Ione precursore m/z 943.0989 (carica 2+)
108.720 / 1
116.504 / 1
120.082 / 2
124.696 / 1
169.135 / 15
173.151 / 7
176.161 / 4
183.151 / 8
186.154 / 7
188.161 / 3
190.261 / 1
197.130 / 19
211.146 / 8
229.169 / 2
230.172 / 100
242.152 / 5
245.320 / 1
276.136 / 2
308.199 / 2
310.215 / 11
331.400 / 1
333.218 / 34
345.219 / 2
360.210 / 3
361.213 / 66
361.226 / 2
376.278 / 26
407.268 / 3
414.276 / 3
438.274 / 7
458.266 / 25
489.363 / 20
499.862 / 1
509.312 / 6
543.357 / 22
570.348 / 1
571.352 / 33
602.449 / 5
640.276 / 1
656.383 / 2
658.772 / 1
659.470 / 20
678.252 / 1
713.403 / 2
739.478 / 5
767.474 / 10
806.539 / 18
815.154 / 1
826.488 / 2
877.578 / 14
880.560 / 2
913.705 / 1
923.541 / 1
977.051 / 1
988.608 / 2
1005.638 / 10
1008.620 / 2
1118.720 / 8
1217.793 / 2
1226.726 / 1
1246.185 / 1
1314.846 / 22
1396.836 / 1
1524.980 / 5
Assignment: [TMT6plex]-MPIPVIQAFGILK[TMT6plex], probability 0.90
Chemical formula: C85[13C]8H155N17[15N]2O19S
Mass error: +8.3 ppm
Cleavages seen: 12 of 12
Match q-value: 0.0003
Organism: Mus musculus
Order not shown by the fragments: none
Fragment annotation:
376.278  y1
489.363  y2
602.449  y3
659.470  y4
806.539  y5
877.578  y6
1005.638  y7
1118.720  y8
1217.793  y9
1314.846  y10
1524.980  y12
361.213  b1
458.266  b2
571.352  b3
767.474  b5
880.560  b6
1008.620  b7
1226.726  b9
1396.836  b11
988.608  y7-NH3
333.218  a1
543.357  a3
739.478  a5
169.135  internal-PV-CO
183.151  internal-PI-CO
197.130  internal-PV
211.146  internal-PI
242.152  internal-IQ
276.136  internal-AFG
308.199  internal-PIP
310.215  internal-IPV
407.268  internal-PIPV
438.274  internal-PVIQ
509.312  internal-PVIQA
656.383  internal-PVIQAF
120.082  imm. F
230.172  intact tag

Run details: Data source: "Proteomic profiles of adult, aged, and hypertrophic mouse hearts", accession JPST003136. Sampled organism(s): Mus musculus. Left ventricles homogenized and sonicated, trypsin digested, TMT 10-plex labelled, high-pH reversed-phase fractionated; nanoLC on Easy-nLC, 120 min gradient, Q-Exactive HF DDA top 15. Conditions of this sample: strain: C57BL/6J; material: heart left ventricle. Digestion was done with trypsin. The technique used to fragment the peptides was HCD.